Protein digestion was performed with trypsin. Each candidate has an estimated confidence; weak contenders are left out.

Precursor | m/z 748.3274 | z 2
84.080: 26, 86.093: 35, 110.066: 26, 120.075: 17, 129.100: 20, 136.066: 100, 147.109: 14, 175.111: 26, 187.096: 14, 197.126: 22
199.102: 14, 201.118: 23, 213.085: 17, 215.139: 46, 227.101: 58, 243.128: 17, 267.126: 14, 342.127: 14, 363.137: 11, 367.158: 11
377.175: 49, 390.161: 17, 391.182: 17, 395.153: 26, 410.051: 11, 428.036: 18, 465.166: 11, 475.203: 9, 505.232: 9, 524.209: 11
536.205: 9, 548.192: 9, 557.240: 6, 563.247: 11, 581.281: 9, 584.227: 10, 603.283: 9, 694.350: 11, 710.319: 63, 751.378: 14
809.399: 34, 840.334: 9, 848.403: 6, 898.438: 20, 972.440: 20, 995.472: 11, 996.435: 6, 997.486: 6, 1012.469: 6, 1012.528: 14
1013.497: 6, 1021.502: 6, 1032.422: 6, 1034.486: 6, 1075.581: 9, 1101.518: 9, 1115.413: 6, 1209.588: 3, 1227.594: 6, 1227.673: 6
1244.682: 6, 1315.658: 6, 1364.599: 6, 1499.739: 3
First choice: (pyro)-QADPEYVFADSDR (confidence 99%)
Elemental formula: C65H90N16O25 | Calculated monoisotopic mass: 1494.6263 Da | Precursor mass error: +9.3 ppm | Intensity explained: 22% | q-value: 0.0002 | Observed mass: 1494.640 Da | Residues the ladder does not order: Q1-P4, A9-D10, S11-R13
Peak identities:
- 377.18: y3+
- 563.25: y5+
- 710.32: y6+
- 809.40: y7+
- 972.44: y8+
- 1101.52: y9+
- 395.15: b4+
- 524.21: b5+
- 342.13: int. DPE